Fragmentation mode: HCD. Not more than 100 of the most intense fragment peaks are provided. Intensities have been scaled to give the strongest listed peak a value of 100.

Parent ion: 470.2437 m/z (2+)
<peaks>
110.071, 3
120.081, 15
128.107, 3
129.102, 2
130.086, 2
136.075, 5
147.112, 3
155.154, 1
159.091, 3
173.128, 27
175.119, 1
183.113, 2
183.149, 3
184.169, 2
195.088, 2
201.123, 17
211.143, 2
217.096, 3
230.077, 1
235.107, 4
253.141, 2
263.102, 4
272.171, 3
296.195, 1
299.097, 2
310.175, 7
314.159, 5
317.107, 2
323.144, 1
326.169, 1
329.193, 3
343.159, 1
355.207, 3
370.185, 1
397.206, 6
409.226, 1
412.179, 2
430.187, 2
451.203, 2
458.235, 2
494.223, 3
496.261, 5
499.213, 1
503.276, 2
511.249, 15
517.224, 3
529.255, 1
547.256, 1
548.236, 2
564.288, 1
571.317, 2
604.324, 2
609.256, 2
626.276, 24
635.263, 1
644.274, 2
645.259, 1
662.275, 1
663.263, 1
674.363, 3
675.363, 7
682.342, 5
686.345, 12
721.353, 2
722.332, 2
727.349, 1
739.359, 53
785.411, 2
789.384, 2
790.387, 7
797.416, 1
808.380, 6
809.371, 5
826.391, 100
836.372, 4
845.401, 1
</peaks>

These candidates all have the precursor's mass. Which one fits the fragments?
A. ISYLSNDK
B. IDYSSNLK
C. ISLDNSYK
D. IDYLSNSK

Best fit: C

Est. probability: 0.99
Peak assignments:
y7: 826.391
y6: 739.359
a2: 173.128
y5: 626.276
b2: 201.123
y4: 511.249
y2: 310.175
y7-H2O: 808.380
y3: 397.206
immonium Y: 136.075
y7-NH3: 809.371
y1: 147.112
y4-NH3: 494.223
b2-H2O: 183.113
y1-H2O: 129.102
DNS-H2O internal: 299.097
y6-NH3: 722.332
y1-NH3: 130.086
DNS internal: 317.107
y6-H2O: 721.353
b3-H2O: 296.195
y6²⁺: 370.185
DN internal: 230.077
LDN internal: 343.159